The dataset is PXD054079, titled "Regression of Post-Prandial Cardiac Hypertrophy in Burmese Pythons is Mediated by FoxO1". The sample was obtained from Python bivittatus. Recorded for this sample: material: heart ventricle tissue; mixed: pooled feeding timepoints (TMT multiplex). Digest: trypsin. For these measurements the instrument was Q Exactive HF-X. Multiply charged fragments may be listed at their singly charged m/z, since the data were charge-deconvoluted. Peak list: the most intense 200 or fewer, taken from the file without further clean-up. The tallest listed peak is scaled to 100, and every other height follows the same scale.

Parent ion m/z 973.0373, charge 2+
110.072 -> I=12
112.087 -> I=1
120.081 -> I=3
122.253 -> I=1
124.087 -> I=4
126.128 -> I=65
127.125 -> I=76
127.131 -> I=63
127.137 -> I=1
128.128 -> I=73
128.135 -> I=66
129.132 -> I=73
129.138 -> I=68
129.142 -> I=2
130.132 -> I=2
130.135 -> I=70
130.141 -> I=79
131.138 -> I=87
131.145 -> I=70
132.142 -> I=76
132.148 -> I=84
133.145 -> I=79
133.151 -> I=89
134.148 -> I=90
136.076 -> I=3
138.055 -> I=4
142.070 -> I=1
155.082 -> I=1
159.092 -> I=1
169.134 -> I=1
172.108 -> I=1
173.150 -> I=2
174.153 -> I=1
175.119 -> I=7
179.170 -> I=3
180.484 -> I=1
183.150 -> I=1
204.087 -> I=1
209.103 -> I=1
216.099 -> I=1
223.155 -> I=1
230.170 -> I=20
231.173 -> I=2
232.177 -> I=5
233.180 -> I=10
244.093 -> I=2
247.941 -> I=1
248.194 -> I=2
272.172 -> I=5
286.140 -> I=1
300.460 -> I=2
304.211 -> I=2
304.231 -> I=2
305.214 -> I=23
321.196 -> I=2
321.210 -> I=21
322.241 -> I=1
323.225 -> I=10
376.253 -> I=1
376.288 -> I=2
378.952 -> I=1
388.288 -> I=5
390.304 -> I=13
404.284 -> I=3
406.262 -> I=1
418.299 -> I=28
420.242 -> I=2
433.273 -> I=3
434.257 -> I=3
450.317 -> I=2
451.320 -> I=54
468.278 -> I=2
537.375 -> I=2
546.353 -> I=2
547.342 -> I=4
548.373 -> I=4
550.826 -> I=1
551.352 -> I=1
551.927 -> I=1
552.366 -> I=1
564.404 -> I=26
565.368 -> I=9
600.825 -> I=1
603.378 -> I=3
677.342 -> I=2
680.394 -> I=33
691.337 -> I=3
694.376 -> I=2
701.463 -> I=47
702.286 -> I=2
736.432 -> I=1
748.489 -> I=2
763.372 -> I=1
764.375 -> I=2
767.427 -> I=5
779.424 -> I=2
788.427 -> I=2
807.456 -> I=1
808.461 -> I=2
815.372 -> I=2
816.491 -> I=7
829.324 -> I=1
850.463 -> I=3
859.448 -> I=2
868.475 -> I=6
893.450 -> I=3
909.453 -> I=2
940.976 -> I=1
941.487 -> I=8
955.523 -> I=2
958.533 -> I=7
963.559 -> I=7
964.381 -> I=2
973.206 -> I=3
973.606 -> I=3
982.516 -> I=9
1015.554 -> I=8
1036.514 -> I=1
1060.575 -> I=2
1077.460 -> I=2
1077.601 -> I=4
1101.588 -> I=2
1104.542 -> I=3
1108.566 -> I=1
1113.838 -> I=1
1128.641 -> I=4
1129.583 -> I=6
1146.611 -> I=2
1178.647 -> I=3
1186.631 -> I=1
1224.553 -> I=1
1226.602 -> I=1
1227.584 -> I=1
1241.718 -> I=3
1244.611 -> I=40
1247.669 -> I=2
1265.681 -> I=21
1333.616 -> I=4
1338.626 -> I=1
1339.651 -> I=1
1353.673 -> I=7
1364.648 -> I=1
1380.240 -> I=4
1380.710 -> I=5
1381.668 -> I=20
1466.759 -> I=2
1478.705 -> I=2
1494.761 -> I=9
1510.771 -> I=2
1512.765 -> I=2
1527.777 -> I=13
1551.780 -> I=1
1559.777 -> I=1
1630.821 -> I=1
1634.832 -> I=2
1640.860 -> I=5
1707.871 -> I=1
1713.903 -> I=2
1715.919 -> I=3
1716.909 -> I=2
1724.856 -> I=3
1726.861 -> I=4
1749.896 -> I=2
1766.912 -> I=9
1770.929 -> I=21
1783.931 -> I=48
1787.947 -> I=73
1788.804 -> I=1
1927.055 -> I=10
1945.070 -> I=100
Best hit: [TMTpro]-LFDSTNFDHLK[TMTpro]
Assignment confidence: 0.99
PTMs: a TMTpro tag on the N-terminus and a TMTpro tag on K11
Calculated monoisotopic mass: 1944.0602 Da
Precursor mass error: -0.1 ppm
Share of listed intensity explained: 79%
Backbone bonds with an ion: 10 of 10
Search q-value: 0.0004
Peaks accounted for:
110.072: imm. H
120.081: imm. F
126.128: reporter ion
127.125: reporter ion
127.131: reporter ion
127.137: reporter ion
128.128: reporter ion
128.135: reporter ion
129.132: reporter ion
129.138: reporter ion
129.142: reporter ion
130.132: reporter ion
130.135: reporter ion
130.141: reporter ion
131.138: reporter ion
131.145: reporter ion
132.142: reporter ion
132.148: reporter ion
133.145: reporter ion
133.151: reporter ion
134.148: reporter ion
216.099: int TN
305.214: cleaved tag
390.304: a1
418.299: b1
451.320: y1
537.375: a2
564.404: y2
565.368: b2
680.394: b3
691.337: b9^2
701.463: y3
767.427: b4
816.491: y4
850.463: b5-18
868.475: b5
963.559: y5
982.516: b6
1060.575: y6-17
1077.601: y6
1101.588: a7
1129.583: b7
1178.647: y7
1226.602: b8-18
1227.584: b8-17
1244.611: b8
1247.669: y8-18
1265.681: y8
1353.673: a9
1364.648: b9-17
1380.710: y9
1381.668: b9
1466.759: a10
1494.761: b10
1527.777: y10
1945.070: parent